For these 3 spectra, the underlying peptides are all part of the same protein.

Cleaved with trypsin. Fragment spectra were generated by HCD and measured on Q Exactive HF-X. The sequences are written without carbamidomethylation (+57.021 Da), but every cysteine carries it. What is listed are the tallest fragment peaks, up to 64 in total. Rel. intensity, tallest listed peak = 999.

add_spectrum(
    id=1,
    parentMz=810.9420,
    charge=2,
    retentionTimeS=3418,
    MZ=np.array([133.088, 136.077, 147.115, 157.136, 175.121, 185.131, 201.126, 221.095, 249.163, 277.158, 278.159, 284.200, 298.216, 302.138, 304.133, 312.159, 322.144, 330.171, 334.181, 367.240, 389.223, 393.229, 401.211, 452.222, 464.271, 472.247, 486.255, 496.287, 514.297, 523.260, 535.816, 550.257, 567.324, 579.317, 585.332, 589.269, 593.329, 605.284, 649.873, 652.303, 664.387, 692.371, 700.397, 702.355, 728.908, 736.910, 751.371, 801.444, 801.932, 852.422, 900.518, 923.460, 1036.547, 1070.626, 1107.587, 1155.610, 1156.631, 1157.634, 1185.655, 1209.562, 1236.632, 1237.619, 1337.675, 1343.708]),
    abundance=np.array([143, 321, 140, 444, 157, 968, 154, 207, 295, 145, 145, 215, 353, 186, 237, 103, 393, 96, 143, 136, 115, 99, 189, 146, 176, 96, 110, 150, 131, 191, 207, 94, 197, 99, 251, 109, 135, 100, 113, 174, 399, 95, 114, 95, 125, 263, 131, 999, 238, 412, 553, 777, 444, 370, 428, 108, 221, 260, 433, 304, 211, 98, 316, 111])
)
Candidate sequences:
#1 AIVTEAIATVEASSMK: confident
Marked peaks:
b2+	185.131
y9+	923.460
y10+	1036.547
a2+	157.136
y11+	1107.587
y8+	852.422
y13+	1337.675
b6+	585.332
parent-H2O++	801.932
b3+	284.200
y12+	1236.632
b6-H2O+	567.324
y5+	523.260
internal VTEA	401.211
internal TEA	302.138
y6+	652.303
b5-H2O+	496.287
y4+	452.222
y2+	278.159
y1+	147.115
b4-H2O+	367.240
b5+	514.297
y7+	751.371
b14+	1343.708
internal VTE-H2O	312.159
internal VTE	330.171

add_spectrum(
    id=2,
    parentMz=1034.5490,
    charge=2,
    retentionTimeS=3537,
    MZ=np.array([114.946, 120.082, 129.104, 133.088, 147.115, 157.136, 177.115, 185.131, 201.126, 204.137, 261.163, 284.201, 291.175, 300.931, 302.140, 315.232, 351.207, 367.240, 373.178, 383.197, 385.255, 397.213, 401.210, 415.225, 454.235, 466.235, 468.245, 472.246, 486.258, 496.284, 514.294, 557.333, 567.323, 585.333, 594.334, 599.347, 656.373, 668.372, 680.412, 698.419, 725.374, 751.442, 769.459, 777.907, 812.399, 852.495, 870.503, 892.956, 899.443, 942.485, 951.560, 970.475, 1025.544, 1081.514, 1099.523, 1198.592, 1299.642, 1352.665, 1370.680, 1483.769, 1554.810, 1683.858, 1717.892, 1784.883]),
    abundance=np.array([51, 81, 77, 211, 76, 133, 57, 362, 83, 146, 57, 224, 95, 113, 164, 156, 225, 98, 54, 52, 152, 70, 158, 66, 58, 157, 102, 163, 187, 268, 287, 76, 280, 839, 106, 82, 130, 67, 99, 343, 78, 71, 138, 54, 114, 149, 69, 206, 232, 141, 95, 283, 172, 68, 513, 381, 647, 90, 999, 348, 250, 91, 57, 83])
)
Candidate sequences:
#1 AIVTEAIATVEASSMKDFGK: confident
Marked peaks:
y13+	1370.680
b6+	585.333
y12+	1299.642
y10+	1099.523
y11+	1198.592
b2+	185.131
y14+	1483.769
b7+	698.419
b5+	514.294
y9+	970.475
b6-H2O+	567.323
b5-H2O+	496.284
y15+	1554.810
y8+	899.443
y3+	351.207
b3+	284.201
y17++	892.956
parent-H2O++	1025.544
internal TEA	302.140
internal VTEA	401.210
y4+	466.235
b4+	385.255
b9-H2O+	852.495
y2+	204.137
y18++	942.485
b8+	769.459
a2+	157.136
y5+	594.334
b7-H2O+	680.412
b4-H2O+	367.240
b10-H2O+	951.560
y16+	1683.858
y13-H2O+	1352.665
internal VT	201.126
y17+	1784.883
imm. F	120.082
y6+	725.374
y1-H2O+	129.104
y1+	147.115
b8-H2O+	751.442
b9+	870.503
y10-H2O+	1081.514
internal TEAI	415.225
b17+	1717.892
y15++	777.907

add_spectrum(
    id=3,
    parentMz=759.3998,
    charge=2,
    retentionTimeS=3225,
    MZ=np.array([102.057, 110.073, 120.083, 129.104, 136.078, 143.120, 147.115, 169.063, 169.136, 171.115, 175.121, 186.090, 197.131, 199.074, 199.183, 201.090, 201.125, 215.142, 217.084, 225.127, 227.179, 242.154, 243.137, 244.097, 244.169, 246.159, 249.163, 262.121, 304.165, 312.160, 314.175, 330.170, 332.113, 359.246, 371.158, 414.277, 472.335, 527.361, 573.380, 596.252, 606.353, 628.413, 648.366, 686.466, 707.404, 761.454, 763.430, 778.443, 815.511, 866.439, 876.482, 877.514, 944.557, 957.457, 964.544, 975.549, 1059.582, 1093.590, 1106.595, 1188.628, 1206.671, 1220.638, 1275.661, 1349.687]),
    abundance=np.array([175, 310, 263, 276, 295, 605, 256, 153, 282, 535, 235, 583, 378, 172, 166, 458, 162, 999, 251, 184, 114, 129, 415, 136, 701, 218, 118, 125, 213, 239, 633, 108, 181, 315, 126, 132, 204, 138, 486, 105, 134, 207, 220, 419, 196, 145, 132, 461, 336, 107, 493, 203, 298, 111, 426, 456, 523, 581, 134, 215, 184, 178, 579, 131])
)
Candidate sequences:
#1 ELSEDEELTILAR: confident
Marked peaks:
a2+	215.142
y11+	1275.661
y9+	1059.582
y5+	573.380
y6+	686.466
b2+	243.137
y7+	815.511
y3+	359.246
y8+	944.557
b3-H2O+	312.160
y1+	175.121
y2+	246.159
y10+	1188.628
y4+	472.335
b2-H2O+	225.127
internal SED	332.113
a1+	102.057
b3+	330.170

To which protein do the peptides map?
Aspartyl-tRNA amidotransferase (CKN69_09715, A0A2R7ZZX7, Carnobacterium divergens).

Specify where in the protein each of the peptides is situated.
ELSEDEELTILAR (43-55), AIVTEAIATVEASSMK (101-116), AIVTEAIATVEASSMKDFGK (101-120).

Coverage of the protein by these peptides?
Out of 147 residues, 33; that is 22%.